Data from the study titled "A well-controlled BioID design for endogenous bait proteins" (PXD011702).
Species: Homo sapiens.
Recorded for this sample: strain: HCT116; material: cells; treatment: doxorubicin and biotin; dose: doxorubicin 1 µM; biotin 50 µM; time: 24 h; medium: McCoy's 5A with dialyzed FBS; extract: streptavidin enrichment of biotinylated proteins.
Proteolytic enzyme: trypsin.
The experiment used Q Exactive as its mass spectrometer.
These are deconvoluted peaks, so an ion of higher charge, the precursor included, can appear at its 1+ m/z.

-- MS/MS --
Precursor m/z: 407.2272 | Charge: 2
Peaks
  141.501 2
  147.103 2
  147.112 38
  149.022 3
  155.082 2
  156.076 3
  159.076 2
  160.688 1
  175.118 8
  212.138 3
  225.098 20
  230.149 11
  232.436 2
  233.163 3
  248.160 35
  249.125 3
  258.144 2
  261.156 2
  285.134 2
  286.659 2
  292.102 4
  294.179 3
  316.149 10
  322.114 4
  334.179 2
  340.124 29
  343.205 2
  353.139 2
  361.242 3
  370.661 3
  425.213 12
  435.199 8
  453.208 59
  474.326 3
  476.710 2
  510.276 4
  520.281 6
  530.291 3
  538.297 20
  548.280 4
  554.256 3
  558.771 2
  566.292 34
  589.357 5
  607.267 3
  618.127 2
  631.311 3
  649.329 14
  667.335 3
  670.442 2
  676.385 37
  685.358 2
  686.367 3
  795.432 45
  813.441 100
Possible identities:
1. HSDLITK 0.99
Chemical formula: C35H60N10O12
Calculated mass: 812.4392 Da
Explained intensity: 76%
Bonds covered: 6 of 6
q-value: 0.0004
Residues the ladder does not order: none
Annotated peaks:
m/z 813.441: precursor
m/z 453.208: b4
m/z 147.112: y1
m/z 676.385: y6
m/z 248.160: y2
m/z 566.292: b5
m/z 340.124: b3
m/z 538.297: a5
m/z 225.098: b2
m/z 649.329: b6-H2O
m/z 425.213: a4
m/z 230.149: y2-H2O
m/z 316.149: int(SDL)
m/z 435.199: b4-H2O
m/z 589.357: y5
m/z 322.114: b3-H2O
m/z 548.280: b5-H2O
m/z 474.326: y4
m/z 667.335: b6
m/z 361.242: y3